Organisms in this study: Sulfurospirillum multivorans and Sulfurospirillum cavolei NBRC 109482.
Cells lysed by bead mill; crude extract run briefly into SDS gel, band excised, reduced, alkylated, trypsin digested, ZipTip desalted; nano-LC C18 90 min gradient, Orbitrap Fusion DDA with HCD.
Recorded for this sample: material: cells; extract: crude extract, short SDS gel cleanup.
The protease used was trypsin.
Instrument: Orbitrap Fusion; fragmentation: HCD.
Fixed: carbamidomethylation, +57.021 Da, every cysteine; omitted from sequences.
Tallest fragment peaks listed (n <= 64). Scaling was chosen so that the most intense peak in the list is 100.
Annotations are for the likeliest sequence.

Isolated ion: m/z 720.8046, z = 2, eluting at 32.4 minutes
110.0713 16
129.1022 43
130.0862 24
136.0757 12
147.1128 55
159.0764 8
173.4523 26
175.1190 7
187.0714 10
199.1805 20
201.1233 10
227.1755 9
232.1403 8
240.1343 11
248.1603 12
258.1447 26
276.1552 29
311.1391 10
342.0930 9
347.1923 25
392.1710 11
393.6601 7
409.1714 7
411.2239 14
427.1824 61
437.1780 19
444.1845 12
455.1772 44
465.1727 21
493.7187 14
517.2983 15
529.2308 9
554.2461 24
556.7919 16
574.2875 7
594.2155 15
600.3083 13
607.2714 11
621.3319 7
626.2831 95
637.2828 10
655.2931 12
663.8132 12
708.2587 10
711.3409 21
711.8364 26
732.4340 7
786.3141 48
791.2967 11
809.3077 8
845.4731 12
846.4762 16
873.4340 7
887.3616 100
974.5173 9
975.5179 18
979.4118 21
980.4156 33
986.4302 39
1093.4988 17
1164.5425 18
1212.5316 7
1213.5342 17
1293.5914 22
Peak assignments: 175.1190 (y1 +R), 232.1403 (y2 +G), 392.1710 (y3 +C), 529.2308 (y4 +H), 626.2831 (y5 +P), 786.3141 (y6 +C), 393.6601 (y6(2+)), 887.3616 (y7 +T), 444.1845 (y7(2+)), 986.4302 (y8 +V), 493.7187 (y8(2+)), 342.0930 (b3 +[-17.0265]-QDD), 455.1772 (b4 +I), 554.2461 (b5 +V), 655.2931 (b6 +T), 637.2828 (b6-H2O), 427.1824 (a4), 110.0713 (imm H)
Match: [-17.0265]-QDDIVTCPHCGR
Reliability: 0.99
Mass error: +1.7 ppm
Explained intensity: 41%
Order taken from the database: Q1-D3